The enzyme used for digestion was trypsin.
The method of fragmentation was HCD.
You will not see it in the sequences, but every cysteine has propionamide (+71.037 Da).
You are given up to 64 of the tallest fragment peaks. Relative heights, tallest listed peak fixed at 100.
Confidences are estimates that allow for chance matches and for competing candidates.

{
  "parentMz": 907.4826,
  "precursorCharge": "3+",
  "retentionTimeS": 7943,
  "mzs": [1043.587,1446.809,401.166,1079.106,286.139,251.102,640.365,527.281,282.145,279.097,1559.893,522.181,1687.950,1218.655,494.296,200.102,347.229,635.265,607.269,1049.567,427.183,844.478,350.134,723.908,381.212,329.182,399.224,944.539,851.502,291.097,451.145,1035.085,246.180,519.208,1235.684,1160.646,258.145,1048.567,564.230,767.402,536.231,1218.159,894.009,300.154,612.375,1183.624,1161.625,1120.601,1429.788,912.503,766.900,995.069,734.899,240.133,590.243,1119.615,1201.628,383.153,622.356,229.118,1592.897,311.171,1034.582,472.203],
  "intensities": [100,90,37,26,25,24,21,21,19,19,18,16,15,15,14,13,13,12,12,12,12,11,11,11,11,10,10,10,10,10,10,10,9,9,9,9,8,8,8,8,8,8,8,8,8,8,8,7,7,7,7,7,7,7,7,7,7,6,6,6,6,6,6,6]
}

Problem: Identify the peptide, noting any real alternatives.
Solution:
1. DGIDYAPTTVQLPGGERVPFLFTVK (confident)

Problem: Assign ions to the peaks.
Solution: 229.118 (internal-ID) | 246.180 (y2) | 251.102 (internal-DY-CO) | 258.145 (a3) | 279.097 (internal-DY) | 282.145 (internal-PTT-H2O) | 286.139 (b3) | 300.154 (internal-PTT) | 311.171 (internal-TVQ-H2O) | 329.182 (internal-TVQ) | 347.229 (y3) | 350.134 (internal-DYA) | 383.153 (b4-H2O) | 399.224 (internal-PTTV) | 401.166 (b4) | 494.296 (y4) | 527.281 (internal-PTTVQ) | 536.231 (a5) | 564.230 (b5) | 607.269 (a6) | 635.265 (b6) | 640.365 (internal-PTTVQL) | 723.908 (y13 2+) | 844.478 (y15 2+) | 851.502 (y7) | 894.009 (y16 2+) | 944.539 (y17 2+) | 995.069 (y18 2+) | 1034.582 (y19-H2O 2+) | 1035.085 (y19-H2O 2+ M+1) | 1043.587 (y19 2+) | 1079.106 (y20 2+) | 1160.646 (y21 2+) | 1218.159 (y22 2+) | 1218.655 (y22 2+ M+1) | 1429.788 (y13-NH3) | 1446.809 (y13) | 1559.893 (y14) | 1687.950 (y15)

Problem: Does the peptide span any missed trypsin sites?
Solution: Missed cleavages: 1; C-terminal to R17.